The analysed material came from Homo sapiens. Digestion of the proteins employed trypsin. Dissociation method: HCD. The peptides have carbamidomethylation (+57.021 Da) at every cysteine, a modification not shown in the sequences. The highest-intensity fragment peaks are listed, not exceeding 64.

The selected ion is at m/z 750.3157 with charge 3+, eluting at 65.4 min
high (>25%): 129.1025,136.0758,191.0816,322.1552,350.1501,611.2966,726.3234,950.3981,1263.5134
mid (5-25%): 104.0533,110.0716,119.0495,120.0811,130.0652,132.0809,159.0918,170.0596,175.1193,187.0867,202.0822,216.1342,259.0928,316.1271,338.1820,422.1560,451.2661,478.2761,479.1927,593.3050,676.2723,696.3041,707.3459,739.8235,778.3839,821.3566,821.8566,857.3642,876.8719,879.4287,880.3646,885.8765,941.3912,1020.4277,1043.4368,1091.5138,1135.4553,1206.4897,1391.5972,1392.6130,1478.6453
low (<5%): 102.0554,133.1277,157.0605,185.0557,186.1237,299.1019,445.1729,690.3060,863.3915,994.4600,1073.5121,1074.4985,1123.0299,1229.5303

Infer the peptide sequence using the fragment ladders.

Since the precursor at m/z 750.3157 has charge 3+, its neutral mass is 2247.925 Da.

y ions read from the C-terminal end; the starting point is water plus a proton (19.018):
y1 175.1193: +156.1015 = R
y2 338.1820: +163.0627 = Y
y3 451.2661: +113.0841 = L/I
y4 611.2966: +160.0305 = C(+57.02)
y5 726.3234: +115.0268 = D
y6 857.3642: +131.0408 = M
y7 1020.4277: +163.0635 = Y
y8 1135.4553: +115.0276 = D
y9 1206.4897: +71.0344 = A
y10 1263.5134: +57.0237 = G
y11 1391.5972: +128.0838 = K
y12 1478.6453: +87.0481 = S
Whole peptide (MH+) minus the last y ion: 770.29 = a gap, not read here

b ladder, read from the N-terminal end, beginning with a proton (1.007):
b2 350.1501: +349.1428 = a gap that could be W + Y
b3 479.1927: +129.0426 = E

b 479.1927 plus y 1478.6453 differs from the neutral mass plus two protons by 292.10 = a gap that could be E + Y

These steps get as far as [349.1428]E[292.10]SKGADYMDCLYR, leaving the gaps open. Each L may be isoleucine.

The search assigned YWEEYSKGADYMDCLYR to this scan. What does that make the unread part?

YW weighs 349.143, for the gap of 349.1428.
EY weighs 292.106, for the gap of 292.10.
The peptide's calculated mass is 2247.924 Da.

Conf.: confident
Identified fragments: imm(E) (102.06), imm(M) (104.05), imm(Y) (136.08), imm(W) (159.09), y1+ (175.12), internal KG (186.12), internal SK (216.13), internal EE (259.09), internal WE (316.13), a2+ (322.16), y2+ (338.18), b2+ (350.15), internal EEY (422.16), internal WEE (445.17), y3+ (451.27), b3+ (479.19), y4+ (611.30), y11++ (696.30), y5+ (726.32), y12++ (739.82), y13++ (821.36), y13++ isotope (821.86), y6+ (857.36), y14-H2O++ (876.87), y14++ (885.88), y15-H2O++ (941.39), y15++ (950.40), y7+ (1020.43), y8+ (1135.46), y9+ (1206.49), y10+ (1263.51), y11+ (1391.60), y12+ (1478.65)